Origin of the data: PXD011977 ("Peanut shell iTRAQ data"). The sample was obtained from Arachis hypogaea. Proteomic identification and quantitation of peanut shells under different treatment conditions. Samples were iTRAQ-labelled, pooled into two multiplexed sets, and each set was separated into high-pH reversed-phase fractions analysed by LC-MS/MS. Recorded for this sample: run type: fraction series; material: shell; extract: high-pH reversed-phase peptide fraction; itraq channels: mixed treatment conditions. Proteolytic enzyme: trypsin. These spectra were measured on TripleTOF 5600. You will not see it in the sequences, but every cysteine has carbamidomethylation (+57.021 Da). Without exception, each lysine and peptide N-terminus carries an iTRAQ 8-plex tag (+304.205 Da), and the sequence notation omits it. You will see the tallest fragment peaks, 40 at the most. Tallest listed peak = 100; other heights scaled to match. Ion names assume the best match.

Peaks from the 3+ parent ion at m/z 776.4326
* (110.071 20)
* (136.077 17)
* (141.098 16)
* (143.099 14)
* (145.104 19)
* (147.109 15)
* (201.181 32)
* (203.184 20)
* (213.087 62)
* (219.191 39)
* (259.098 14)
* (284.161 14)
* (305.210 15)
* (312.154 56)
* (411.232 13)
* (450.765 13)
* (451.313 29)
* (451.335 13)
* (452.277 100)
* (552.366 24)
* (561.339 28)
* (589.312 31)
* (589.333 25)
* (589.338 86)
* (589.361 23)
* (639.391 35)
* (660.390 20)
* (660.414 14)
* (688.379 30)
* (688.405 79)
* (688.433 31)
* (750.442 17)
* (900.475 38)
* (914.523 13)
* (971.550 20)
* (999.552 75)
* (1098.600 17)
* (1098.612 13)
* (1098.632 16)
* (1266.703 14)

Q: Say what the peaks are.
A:
- y1 +K, 451.313
- y2 +T, 552.366
- y3 +S, 639.391
- y5 +FQ, 914.523
- b1 +F, 452.277
- b2 +H, 589.338
- b3 +V, 688.405
- b5 +PD, 900.475
- b6 +V, 999.552
- b7 +V, 1098.632
- y4-NH3, 750.442
- b9-H2O, 1266.703
- a2, 561.339
- a3, 660.414
- a6, 971.550
- internal PD, 213.087
- internal VPD, 312.154
- H immonium, 110.071
- whole tag, 305.210

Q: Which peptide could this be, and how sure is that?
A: FHVPDVVVSEFQSTK
Reliability: high, 99%

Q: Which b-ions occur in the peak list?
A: b1, b2, b3, b5, b6 and b7.

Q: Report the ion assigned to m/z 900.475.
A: mz=900.475; ion=b5; description=the first 5 residues (FHVPD), charge 1+

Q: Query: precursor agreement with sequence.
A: Theoretical m/z = 776.4334, thus error = -1.0 ppm.

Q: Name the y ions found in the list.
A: y1, y2, y3 and y5.